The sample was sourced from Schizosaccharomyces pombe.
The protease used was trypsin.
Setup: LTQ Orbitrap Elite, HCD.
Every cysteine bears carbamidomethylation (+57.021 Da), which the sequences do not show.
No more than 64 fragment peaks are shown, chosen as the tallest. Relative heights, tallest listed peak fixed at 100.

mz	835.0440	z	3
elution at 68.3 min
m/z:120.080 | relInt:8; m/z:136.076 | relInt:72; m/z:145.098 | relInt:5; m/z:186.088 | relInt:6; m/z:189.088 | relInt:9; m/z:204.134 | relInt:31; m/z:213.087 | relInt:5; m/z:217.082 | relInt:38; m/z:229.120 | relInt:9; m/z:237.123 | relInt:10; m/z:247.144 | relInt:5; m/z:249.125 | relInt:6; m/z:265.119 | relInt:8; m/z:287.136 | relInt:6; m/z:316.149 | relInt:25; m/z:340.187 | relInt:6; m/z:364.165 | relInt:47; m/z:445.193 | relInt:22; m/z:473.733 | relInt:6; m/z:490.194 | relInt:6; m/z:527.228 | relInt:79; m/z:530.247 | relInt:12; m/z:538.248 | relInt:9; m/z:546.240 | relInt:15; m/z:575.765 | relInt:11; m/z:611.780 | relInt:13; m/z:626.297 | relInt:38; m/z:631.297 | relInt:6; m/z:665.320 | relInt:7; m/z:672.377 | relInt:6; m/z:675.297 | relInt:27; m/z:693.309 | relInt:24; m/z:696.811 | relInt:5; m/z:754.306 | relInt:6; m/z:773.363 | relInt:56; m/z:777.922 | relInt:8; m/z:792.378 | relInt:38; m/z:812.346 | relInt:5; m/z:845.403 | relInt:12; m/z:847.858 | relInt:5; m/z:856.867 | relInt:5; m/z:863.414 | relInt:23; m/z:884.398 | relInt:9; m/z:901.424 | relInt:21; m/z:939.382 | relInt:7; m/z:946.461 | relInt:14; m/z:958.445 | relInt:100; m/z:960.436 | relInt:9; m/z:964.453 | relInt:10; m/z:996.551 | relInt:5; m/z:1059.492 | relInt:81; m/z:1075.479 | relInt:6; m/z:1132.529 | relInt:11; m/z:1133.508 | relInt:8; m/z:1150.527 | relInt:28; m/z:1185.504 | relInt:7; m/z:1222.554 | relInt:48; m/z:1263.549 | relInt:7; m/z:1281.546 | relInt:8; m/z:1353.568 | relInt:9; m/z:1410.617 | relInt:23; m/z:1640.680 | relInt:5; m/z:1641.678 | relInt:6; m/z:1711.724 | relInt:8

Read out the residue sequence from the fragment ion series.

For the precursor at m/z 835.0440 in charge state 3+, the neutral mass is 2502.110 Da.

y ladder (C-terminus first), start = water + proton (19.018):
y2 204.134: +185.116 = a mass that would fit G + K
y3 364.165: +160.031 = C(+57.02)
y4 527.228: +163.063 = Y
y5 626.297: +99.069 = V
y6 773.363: +147.066 = F
y7 901.424: +128.061 = Q
y8 958.445: +57.021 = G
y9 1059.492: +101.047 = T
y10 1222.554: +163.062 = Y
y12 1410.617: +188.063 = a mass that would fit G + M, or S + T
Interval from the last y ion to the full peptide (MH+): 1092.50 = an unread stretch

Reading the b ions from the N-terminus, with a proton (1.007) as the start:
b2 217.082: +216.075 = a mass that would fit D + T, or E + S
b3 316.149: +99.067 = V
b4 445.193: +129.044 = E
b5 546.240: +101.047 = T
b6 693.309: +147.069 = F
b7 792.378: +99.069 = V
b8 863.414: +71.036 = A
b9 964.453: +101.039 = T
b? 1150.527: +186.074 = a mass that would fit W, or A + D, or E + G

Between the cleavages of b 964.453 and y 1410.617, by the precursor mass: 129.05 = E
Between the cleavages of b 1150.527 and y 1410.617, by the precursor mass: 57.02 = G
Between the cleavages of b 1150.527 and y 1222.554, by the precursor mass: 131.04 = M

These singly charged ions give only part of the sequence: {216.075}VETFVATEGMYTGQFVYC{185.116}.

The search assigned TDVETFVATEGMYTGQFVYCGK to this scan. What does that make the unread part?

Gap 216.075 -> TD (216.075)
Gap 185.116 -> GK (185.116)
Its calculated mass is 2502.108 Da, and the precursor gives 2502.110.

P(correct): 99%
Peak annotations:
958.445 y8
1059.492 y9
527.228 y4
136.076 immonium Y
773.363 y6
1222.554 y10
364.165 y3
217.082 b2
626.297 y5
792.378 b7
204.134 y2
1150.527 b11
675.297 b6-H2O
316.149 b3
693.309 b6
1410.617 y12
863.414 b8
445.193 b4
901.424 y7
546.240 b5
611.780 y10++
530.247 y9++
845.403 b8-H2O
237.123 internal-YT-CO
964.453 b9
229.120 internal-VE
884.398 y7-NH3
189.088 a2
265.119 internal-YT
120.080 immonium F
1263.549 b12-H2O
249.125 internal-TF
287.136 internal-TGQ
186.088 internal-GQ
247.144 internal-FV
847.858 y15-NH3++
696.811 y12-H2O++
812.346 y14-NH3++